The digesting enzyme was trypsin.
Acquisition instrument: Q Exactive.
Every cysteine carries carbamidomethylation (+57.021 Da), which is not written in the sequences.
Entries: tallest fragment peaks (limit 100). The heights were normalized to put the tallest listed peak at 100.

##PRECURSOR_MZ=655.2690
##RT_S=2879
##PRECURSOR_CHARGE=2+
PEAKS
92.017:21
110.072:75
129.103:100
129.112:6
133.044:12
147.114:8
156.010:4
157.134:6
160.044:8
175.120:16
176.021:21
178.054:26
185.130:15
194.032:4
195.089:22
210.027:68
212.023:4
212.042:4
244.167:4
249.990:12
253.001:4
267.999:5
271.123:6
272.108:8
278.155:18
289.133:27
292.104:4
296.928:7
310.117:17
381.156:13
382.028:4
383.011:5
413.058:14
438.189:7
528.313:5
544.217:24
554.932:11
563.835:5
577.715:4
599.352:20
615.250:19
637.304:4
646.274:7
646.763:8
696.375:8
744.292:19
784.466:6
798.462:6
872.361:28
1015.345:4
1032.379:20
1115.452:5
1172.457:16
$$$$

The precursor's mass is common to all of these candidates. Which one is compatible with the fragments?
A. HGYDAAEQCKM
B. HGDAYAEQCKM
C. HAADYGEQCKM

B fits best. The b and y ion matches total 10 for A, 12 for B and 7 for C.

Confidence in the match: high
Fragment annotation: y2 278.155, y3 438.189, y9 1115.452, y10 1172.457, b2 195.089, b3 310.117, b4 381.156, b5 544.217, b6 615.250, b7 744.292, b8 872.361, b9 1032.379, b3-H2O 292.104, b9-NH3 1015.345, prec-H2O²⁺ 646.274, prec-NH3²⁺ 646.763, imm(H) 110.072, imm(C(cam)) 133.044